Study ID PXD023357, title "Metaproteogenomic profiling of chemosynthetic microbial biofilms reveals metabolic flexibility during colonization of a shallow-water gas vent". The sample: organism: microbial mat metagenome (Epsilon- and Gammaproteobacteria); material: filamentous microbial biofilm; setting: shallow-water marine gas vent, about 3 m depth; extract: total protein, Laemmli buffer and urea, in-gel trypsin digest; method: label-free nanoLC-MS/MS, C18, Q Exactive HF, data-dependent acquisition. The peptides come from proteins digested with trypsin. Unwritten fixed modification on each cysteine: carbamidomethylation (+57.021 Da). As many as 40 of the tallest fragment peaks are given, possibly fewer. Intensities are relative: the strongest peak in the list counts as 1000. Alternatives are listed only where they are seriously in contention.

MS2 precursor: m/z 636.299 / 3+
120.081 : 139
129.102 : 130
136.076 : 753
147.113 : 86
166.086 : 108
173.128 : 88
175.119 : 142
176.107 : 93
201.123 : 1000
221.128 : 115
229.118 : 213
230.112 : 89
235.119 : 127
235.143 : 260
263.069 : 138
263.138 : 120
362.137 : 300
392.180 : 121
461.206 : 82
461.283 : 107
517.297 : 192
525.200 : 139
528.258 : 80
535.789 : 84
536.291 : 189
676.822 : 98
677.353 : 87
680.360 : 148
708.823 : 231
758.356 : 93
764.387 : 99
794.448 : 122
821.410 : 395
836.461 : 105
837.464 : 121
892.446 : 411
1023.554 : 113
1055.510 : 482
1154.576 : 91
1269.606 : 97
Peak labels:
y1	175.12
y4	461.28
y6	677.35
y7	764.39
y8	821.41
y9	892.45
y10	1055.51
y10²⁺	528.26
y11	1154.58
y12	1269.61
y13²⁺	708.82
y14²⁺	758.36
b2	229.12
b3	392.18
y13-CH4SO²⁺	676.82
a2	201.12
int. YV-CO	235.14
int. M(ox)D	263.07
int. YV	263.14
int. VM(ox)D	362.14
int. VM(ox)DV	461.21
int. YVM(ox)D	525.20
Imm-Y	136.08
Top candidate: DIYVM(ox)DVYAGSSEASKR
Confidence: confident, 99%
Close rivals: none close
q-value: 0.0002 | Neutral mass: 1905.875 Da | Residues the ladder does not order: D1-I2, S12-E13, A14-K16